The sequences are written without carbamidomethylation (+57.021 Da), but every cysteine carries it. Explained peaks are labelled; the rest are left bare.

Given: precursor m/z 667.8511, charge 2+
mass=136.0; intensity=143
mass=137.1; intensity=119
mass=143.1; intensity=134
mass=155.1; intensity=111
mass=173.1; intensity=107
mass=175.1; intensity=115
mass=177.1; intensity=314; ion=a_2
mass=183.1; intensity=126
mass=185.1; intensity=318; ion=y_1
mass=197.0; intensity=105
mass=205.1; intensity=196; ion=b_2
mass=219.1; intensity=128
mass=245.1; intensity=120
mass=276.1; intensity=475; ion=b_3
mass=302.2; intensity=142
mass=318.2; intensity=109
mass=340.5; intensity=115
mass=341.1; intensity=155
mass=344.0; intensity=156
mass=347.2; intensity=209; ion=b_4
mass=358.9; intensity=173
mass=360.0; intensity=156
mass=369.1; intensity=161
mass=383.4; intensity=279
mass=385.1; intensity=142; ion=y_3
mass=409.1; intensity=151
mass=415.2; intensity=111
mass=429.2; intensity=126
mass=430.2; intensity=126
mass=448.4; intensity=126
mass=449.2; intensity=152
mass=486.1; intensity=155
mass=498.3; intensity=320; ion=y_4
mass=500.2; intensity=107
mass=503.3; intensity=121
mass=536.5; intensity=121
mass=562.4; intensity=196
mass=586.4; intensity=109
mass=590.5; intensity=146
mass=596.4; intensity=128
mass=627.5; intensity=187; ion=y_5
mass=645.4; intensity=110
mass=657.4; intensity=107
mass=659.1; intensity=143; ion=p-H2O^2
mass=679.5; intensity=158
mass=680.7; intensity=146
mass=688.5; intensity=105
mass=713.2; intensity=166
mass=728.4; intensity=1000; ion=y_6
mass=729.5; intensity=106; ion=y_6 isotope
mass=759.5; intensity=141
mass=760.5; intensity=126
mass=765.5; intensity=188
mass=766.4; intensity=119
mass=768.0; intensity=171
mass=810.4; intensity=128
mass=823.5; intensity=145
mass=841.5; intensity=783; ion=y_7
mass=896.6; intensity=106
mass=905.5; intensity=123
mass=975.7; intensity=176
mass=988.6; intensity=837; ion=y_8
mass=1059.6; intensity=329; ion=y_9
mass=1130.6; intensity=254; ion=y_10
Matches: {"GFAAFLTELAER(+10)": 0.99}
Modifications: a heavy SILAC label on R12
Molecular formula: C55[13C]6H93N11[15N]4O18
Monoisotopic mass: 1333.6906 Da
Precursor mass error: -2.2 ppm
Intensity explained: 45%
Bond coverage: 9 of 11
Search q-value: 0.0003
Taxon: Homo sapiens
Stretches of unproven order: G1-F2, A10-E11

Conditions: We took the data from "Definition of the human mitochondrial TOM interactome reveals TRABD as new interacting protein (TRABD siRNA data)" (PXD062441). Organism of origin: Homo sapiens. Cleavage enzyme: trypsin. Fragmentation was carried out by HCD, with Orbitrap Ascend as the instrument. Low-resolution MS/MS; allow 0.5 m/z on fragment masses.